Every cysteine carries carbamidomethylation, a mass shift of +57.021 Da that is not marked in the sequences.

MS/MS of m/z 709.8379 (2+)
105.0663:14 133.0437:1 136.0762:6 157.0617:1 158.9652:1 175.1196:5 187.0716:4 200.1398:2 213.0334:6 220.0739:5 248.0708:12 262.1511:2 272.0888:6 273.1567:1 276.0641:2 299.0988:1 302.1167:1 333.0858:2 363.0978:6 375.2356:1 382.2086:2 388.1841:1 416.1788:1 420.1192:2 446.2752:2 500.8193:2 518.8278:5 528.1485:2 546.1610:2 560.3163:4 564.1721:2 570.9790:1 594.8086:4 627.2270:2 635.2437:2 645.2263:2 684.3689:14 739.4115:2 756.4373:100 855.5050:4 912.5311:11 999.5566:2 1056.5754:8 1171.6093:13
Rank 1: SCDGSGVPVNALSR - 0.99
Mods: only the fixed ones; Calculated mass: 1417.6620 Da; Precursor mass error: -0.5 ppm; Explained intensity: 71%; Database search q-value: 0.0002; Neutral mass: 1417.661 Da
Ions assigned:
| m/z | ion |
|---|---|
| 133.0437 | immonium C(cam) |
| 175.1196 | y1 |
| 220.0739 | a2 |
| 248.0708 | b2 |
| 262.1511 | y2 |
| 276.0641 | internal CD |
| 333.0858 | internal CDG |
| 363.0978 | b3 |
| 375.2356 | y3 |
| 382.2086 | internal PVNA |
| 420.1192 | b4 |
| 446.2752 | y4 |
| 546.1610 | b6-H2O |
| 560.3163 | y5 |
| 564.1721 | b6 |
| 645.2263 | b7-H2O |
| 739.4115 | y7-NH3 |
| 756.4373 | y7 |
| 855.5050 | y8 |
| 912.5311 | y9 |
| 999.5566 | y10 |
| 1056.5754 | y11 |
| 1171.6093 | y12 |

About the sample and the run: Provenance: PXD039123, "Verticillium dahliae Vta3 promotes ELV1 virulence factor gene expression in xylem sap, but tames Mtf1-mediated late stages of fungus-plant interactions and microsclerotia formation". Sampled organism(s): Verticillium dahliae JR2. Proteolysis: trypsin. Measured on Q Exactive HF. Fragment m/z values are singly charged equivalents where a charge could be assigned, and as recorded otherwise.